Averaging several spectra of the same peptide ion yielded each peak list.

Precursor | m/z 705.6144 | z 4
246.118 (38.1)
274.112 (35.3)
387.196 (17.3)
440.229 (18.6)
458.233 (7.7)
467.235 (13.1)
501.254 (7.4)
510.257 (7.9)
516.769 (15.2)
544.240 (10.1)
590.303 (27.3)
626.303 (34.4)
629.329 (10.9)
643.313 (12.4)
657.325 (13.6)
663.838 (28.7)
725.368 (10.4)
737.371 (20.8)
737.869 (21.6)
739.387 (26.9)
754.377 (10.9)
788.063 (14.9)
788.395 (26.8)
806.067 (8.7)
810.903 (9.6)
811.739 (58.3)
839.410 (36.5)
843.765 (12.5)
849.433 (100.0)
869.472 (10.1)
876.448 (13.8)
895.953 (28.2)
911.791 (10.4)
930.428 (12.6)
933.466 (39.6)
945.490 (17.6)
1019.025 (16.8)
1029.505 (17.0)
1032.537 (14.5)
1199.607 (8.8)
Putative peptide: SWLATSHFVLGFFFFVGHLWHAGR
Posterior probability: 0.99
Could also be: none in contention
Chemical formula: C141H187N35O28
Theoretical neutral mass: 2818.4285 Da
Cleavages seen: 19 of 23
Protein match: Photosystem II CP43 reaction center protein (psbC, P48187)
Location: 424-447
Assignments: 440.229 y4 | 626.303 y5 +W | 739.387 y6 +L | 876.448 y7 +H | 933.466 y8 +G | 467.235 y8++ | 1032.537 y9 +V | 516.769 y9++ | 590.303 y10++ +F | 663.838 y11++ +F | 737.371 y12++ +F | 810.903 y13++ +F | 839.410 y14++ +G | 895.953 y15++ +L | 945.490 y16++ +V | 1019.025 y17++ +F | 725.368 y18+++ +H | 754.377 y19+++ +S | 788.063 y20+++ +T | 811.739 y21+++ +A | 849.433 y22+++ +L | 274.112 b2 +SW | 387.196 b3 +L | 458.233 b4 +A | 930.428 b8 | 1029.505 b9 +V | 1199.607 b11 +LG | 246.118 a2 | 737.869 y12++ isotope | 788.395 y20+++ isotope

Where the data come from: In terms of species, the sample is from Zea mays. Note that fragmentation was by CID.